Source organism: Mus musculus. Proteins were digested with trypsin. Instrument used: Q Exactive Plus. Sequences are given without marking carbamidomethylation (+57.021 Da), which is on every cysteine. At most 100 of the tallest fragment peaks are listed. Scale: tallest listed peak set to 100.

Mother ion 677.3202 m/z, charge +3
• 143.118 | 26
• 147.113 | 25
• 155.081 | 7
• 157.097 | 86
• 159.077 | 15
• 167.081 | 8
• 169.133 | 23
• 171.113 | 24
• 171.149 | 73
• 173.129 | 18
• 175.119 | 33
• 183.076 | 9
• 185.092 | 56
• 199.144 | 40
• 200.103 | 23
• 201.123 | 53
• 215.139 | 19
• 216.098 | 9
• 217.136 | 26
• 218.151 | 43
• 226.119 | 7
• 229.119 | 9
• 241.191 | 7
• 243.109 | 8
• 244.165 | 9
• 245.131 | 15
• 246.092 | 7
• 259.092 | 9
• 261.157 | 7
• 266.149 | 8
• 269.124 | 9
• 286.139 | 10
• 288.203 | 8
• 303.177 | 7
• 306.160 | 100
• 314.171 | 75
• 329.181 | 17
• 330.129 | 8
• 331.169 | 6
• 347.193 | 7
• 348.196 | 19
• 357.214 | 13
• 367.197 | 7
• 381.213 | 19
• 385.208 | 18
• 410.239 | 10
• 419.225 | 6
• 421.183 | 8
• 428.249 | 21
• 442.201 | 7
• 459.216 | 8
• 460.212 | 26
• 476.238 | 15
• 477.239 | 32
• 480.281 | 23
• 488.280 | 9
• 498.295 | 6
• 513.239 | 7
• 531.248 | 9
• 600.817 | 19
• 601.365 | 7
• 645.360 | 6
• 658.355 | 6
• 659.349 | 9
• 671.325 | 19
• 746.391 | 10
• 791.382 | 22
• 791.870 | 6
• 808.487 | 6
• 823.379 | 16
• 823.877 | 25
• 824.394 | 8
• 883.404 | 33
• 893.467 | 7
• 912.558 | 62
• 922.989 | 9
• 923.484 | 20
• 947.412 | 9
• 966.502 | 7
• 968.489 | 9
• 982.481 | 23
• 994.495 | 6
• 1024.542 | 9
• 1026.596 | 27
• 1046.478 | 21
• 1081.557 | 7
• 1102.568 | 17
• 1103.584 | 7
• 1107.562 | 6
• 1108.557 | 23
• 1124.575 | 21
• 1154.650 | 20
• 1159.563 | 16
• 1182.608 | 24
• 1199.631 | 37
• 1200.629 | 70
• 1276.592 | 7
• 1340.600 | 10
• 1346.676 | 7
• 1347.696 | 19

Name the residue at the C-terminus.
The residue is arginine (R).

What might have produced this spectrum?
VVDAPGGGSMLVM(ox)EHLDMR (99%)

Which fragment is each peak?
mz,ion
175.119,y1
306.160,y2
421.183,y3
671.325,y5
947.412,y7
1046.478,y8
1159.563,y9
823.379,y15^2
199.144,b2
314.171,b3
385.208,b4
883.404,y7-64
982.481,y8-64
791.382,y15-64^2
367.197,b4-18
171.149,a2
357.214,a4
226.119,int(APG)
269.124,int(PGGG)
286.139,int(VDA)
823.877,y15^2 M+1

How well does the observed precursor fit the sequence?
Using the theoretical m/z of 677.3216, one obtains an error of -2.1 ppm.